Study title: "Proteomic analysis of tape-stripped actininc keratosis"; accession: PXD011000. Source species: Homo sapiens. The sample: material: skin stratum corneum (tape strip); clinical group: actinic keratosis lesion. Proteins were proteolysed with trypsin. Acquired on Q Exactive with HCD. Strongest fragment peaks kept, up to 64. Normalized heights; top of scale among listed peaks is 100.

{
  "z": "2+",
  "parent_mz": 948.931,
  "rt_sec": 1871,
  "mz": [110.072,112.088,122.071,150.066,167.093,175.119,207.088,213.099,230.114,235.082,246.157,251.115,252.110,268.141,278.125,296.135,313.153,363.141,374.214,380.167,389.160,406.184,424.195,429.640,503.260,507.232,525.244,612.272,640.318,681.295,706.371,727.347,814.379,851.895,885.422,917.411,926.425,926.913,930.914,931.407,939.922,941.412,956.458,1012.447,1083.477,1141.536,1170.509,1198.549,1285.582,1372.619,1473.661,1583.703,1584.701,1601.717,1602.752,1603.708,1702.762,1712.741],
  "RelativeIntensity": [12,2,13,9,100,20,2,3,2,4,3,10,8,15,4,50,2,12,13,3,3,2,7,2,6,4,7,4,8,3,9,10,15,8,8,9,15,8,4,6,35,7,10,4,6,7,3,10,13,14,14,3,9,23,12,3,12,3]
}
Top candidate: H[Carbamidomethyl]TQTSSGGQAASSHEQAR (leaning, 65%); else [Carbamidomethyl]-HTQTSSGGQAASSHEQAR (doubtful, 25%)
Neutral mass: 1895.847 Da
Labelled peaks for the first candidate: 110.072 (H immonium), 112.088 (R-NH3 immonium), 167.093 (a1), 175.119 (y1), 230.114 (TQ internal), 246.157 (y2), 268.141 (a2), 278.125 (b2-H2O), 296.135 (b2), 374.214 (y3), 406.184 (b3-H2O), 424.195 (b3), 503.260 (y4), 507.232 (b4-H2O), 525.244 (b4), 612.272 (b5), 640.318 (y5), 681.295 (b6-H2O), 727.347 (y6), 814.379 (y7), 851.895 (y17 2+), 885.422 (y8), 939.922 (p-H2O 2+), 941.412 (b9), 956.458 (y9), 1012.447 (b10), 1083.477 (b11), 1141.536 (y11), 1170.509 (b12), 1198.549 (y12), 1285.582 (y13), 1372.619 (y14), 1473.661 (y15), 1583.703 (y16-H2O), 1584.701 (y16-NH3), 1601.717 (y16), 1702.762 (y17)